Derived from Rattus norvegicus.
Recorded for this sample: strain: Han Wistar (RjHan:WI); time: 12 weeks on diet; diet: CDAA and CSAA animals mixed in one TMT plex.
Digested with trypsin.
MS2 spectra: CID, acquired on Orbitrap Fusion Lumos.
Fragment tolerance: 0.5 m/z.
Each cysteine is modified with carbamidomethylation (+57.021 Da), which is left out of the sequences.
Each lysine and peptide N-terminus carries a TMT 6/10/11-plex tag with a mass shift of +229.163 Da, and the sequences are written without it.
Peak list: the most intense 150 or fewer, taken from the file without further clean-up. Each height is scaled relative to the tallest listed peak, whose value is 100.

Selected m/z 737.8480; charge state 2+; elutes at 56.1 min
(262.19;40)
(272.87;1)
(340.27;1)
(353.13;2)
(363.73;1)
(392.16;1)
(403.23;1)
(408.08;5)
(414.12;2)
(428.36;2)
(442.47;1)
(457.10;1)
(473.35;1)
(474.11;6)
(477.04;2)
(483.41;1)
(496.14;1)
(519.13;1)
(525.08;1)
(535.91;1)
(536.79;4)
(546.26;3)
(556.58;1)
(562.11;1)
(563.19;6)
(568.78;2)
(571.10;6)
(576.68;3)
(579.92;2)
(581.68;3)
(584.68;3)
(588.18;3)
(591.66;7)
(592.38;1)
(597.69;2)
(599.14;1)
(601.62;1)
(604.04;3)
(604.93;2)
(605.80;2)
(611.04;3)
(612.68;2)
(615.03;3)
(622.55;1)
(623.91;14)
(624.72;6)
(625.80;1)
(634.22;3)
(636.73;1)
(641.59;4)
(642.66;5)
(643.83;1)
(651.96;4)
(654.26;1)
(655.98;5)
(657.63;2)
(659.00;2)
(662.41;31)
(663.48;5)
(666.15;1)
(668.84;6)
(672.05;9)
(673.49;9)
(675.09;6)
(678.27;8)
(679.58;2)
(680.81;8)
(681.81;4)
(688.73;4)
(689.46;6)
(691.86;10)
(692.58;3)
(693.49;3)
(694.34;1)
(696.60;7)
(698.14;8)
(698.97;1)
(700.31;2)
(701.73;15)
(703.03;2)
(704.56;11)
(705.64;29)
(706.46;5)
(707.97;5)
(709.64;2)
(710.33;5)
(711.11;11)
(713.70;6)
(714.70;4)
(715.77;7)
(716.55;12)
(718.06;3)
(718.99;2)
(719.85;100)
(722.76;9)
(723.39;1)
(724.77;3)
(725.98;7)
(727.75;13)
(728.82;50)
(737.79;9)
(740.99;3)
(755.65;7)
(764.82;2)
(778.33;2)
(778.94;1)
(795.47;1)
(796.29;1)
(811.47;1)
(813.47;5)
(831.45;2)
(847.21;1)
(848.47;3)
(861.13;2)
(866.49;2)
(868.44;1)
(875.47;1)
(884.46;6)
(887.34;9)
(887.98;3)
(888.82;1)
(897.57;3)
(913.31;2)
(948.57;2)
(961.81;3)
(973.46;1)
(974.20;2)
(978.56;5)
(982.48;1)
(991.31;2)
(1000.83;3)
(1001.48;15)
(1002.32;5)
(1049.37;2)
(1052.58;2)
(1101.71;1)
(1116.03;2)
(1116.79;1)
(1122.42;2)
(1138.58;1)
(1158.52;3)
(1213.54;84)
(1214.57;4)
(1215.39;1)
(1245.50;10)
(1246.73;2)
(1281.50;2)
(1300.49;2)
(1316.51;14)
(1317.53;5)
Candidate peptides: {"SGGCAPGANPDSR": "99%"}
Mods: only the fixed ones | Formula: C55[13C]4H96N19[15N]O22S | Precursor error: -1.3 ppm | Residues whose order the peaks leave open: G2-C4, G7-A8, P10-D11
Marked peaks: 262.19 = y2; 588.18 = y5; 716.55 = y7; 813.47 = y8; 884.46 = y9; 1158.52 = y12; 662.41 = b5; 887.34 = b8; 1001.48 = b9; 1213.54 = b11; 1300.49 = b12; 728.82 = parent-H2O 2+; 663.48 = b5 isotope; 1002.32 = b9 isotope; 1214.57 = b11 isotope